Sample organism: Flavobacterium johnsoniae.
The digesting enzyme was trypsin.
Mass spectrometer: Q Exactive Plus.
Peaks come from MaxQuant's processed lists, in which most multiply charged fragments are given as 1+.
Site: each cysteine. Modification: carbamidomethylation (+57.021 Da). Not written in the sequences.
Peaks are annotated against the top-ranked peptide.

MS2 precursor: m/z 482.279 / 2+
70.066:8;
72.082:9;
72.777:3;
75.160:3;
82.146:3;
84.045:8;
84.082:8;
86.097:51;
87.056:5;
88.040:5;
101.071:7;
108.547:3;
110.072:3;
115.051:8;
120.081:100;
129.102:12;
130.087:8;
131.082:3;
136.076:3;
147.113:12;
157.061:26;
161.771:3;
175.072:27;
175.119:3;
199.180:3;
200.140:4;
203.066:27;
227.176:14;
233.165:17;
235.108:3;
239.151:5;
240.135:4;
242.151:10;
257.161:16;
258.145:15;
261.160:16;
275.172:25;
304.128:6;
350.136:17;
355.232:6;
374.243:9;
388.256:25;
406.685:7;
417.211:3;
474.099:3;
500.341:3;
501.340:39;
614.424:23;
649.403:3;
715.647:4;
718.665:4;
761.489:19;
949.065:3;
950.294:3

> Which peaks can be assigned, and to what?
147.113 is y(1) +K | 275.172 is y(2) +Q | 388.256 is y(3) +I | 501.340 is y(4) +I | 614.424 is y(5) +I | 761.489 is y(6) +F | 203.066 is b(2) +SD | 350.136 is b(3) +F | 129.102 is y(1)-H2O | 130.087 is y(1)-NH3 | 257.161 is y(2)-H2O | 258.145 is y(2)-NH3 | 175.072 is a(2) | 199.180 is internal II-CO | 227.176 is internal II | 233.165 is internal FI-CO | 242.151 is internal IQ | 261.160 is internal FI | 355.232 is internal IIQ | 374.243 is internal FII | 84.045 is Q-NH3 immonium | 84.082 is K-NH3 immonium | 86.097 is L/I immonium | 88.040 is D immonium | 101.071 is Q immonium | 120.081 is F immonium

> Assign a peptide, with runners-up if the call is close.
  SDFIIIQK, confident

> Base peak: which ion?
You are looking at F immonium at m/z 120.081, which corresponds to the immonium ion of phenylalanine.